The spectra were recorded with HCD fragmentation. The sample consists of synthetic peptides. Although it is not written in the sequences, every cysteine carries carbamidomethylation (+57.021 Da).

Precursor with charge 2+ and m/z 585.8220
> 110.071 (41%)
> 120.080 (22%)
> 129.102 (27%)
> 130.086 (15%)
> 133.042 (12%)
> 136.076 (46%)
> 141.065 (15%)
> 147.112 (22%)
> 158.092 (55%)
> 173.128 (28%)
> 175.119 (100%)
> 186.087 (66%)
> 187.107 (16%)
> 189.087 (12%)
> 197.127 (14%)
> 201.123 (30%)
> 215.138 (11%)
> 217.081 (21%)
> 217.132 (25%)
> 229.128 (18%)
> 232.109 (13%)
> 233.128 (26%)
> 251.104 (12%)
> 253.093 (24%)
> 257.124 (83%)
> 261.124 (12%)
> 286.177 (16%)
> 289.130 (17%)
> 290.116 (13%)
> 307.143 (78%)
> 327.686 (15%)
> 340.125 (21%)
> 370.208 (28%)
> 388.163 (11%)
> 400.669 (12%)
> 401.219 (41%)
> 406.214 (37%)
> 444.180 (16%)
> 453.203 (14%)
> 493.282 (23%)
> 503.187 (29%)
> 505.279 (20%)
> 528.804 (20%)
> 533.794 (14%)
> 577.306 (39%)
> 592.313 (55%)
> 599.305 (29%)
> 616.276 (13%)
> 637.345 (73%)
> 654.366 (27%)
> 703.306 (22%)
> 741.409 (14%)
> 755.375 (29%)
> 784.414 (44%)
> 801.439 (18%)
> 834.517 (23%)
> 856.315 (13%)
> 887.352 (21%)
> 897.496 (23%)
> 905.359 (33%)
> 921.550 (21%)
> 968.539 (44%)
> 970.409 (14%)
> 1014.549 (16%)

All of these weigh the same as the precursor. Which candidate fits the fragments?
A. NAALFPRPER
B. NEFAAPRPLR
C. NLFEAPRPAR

Chosen: A (NAALFPRPER). Series b and y, matched ions: 10 for A, 2 for B and 2 for C.

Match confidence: high
Fragment assignments: [(120.08, "imm. F"), (158.09, "a2"), (175.12, "y1"), (186.09, "b2"), (229.13, "a3"), (257.12, "b3"), (327.69, "y5++"), (370.21, "b4"), (401.22, "y3"), (493.28, "y8++"), (528.80, "y9++"), (577.31, "p-NH3++"), (637.35, "y5-NH3"), (654.37, "y5"), (784.41, "y6-NH3"), (801.44, "y6"), (897.50, "y7-NH3"), (968.54, "y8-NH3")]